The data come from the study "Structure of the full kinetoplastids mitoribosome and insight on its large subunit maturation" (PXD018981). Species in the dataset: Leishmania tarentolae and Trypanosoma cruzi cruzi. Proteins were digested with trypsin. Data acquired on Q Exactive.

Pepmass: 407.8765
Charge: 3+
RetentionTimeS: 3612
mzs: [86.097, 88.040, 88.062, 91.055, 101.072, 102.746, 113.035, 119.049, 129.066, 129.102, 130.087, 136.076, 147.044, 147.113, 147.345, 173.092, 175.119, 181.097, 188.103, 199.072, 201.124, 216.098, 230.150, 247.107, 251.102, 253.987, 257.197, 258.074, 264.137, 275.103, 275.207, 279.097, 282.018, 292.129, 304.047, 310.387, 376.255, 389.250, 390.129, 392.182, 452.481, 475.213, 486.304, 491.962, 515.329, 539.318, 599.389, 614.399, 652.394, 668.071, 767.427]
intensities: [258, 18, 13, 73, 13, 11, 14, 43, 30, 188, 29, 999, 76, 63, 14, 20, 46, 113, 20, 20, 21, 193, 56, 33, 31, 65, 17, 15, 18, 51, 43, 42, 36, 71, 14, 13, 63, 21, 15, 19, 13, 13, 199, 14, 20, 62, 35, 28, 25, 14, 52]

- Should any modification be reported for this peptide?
  No, none.

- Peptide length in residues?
  Residue count: 9.

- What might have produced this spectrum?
  YQYDLYTKK
Certainty: almost certain, 99%

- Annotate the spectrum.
  86.097 is Imm-L/I, 88.040 is Imm-D, 101.072 is Imm-Q, 129.102 is y1-H2O, 130.087 is y1-NH3, 136.076 is Imm-Y, 147.113 is y1, 230.150 is int(TK), 251.102 is int(YD-CO), 257.197 is y2-H2O, 264.137 is a2, 275.103 is b2-NH3, 275.207 is y2, 279.097 is int(YD), 292.129 is b2, 376.255 is y3, 392.182 is int(YDL), 539.318 is y4, 767.427 is y6

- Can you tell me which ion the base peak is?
  The annotation at m/z 136.076 is Imm-Y, which stands for the immonium ion of tyrosine.

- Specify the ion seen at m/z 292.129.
  m/z 292.129: b2, the first 2 residues (YQ), charge 1+.

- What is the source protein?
  Large ribosomal subunit protein uL29m (LtaPh_0402500, A0A640K7U3, Leishmania tarentolae), residues 404 to 412.